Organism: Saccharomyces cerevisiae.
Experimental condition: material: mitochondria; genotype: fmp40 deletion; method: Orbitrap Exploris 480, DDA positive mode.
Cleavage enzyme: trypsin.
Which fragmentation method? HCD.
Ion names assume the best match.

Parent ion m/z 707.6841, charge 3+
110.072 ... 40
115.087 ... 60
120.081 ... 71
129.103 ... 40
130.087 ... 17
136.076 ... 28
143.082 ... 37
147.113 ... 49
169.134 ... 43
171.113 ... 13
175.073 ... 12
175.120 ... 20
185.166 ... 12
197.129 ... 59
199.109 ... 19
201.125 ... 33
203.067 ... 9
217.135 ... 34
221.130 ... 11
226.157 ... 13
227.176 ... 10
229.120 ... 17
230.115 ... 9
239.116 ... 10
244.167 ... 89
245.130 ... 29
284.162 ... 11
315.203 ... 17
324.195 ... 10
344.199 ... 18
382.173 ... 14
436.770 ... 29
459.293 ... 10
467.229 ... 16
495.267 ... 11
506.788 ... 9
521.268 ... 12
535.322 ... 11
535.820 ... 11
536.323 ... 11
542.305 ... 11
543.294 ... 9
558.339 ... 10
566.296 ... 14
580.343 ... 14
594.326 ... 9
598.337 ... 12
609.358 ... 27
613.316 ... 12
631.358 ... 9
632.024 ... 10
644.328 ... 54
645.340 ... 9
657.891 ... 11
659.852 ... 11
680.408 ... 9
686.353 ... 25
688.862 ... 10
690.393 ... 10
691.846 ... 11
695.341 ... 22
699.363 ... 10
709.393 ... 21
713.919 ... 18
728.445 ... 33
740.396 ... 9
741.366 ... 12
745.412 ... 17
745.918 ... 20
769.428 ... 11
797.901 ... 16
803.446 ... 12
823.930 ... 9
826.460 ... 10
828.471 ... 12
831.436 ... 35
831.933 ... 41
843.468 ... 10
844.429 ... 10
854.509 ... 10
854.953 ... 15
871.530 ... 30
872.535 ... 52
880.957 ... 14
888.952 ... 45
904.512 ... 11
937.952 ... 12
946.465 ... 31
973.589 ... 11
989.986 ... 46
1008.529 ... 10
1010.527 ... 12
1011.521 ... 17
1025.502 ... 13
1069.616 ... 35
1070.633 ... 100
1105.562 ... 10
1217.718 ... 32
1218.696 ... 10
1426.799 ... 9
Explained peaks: 175.120 y1 +R, 558.339 y5, 728.445 y7 +GL, 843.468 y8 +D, 631.358 y11²⁺ +RVY, 745.412 y13²⁺ +ID, 831.436 y15²⁺ +GD, 888.952 y16²⁺ +N[+0.9840], 946.465 y17²⁺ +D, 989.986 y18²⁺ +S, 1025.502 y19²⁺ +A, 143.082 b2 +AA, 230.115 b3 +S, 937.952 y17-NH3²⁺, 115.087 a2, 136.076 immonium Y, 745.918 y13²⁺ M+1, 831.933 y15²⁺ M+1
Assignment: AASDN[+0.9840]GDIDRVYDGLNVLGR, probability 95%
PTMs: deamidation on N5
Theoretical neutral mass: 2120.0134 Da
Share of listed intensity explained: 23%
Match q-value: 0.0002
Protein: DNA-directed RNA polymerase, mitochondrial (RPO41, P13433)
Position in protein: 712-731
Taxon: Saccharomyces cerevisiae
Observed mass: 2120.030 Da
Order not shown by the fragments: G6-D7, I8-D9, R10-Y12, G14-L15, N16-G19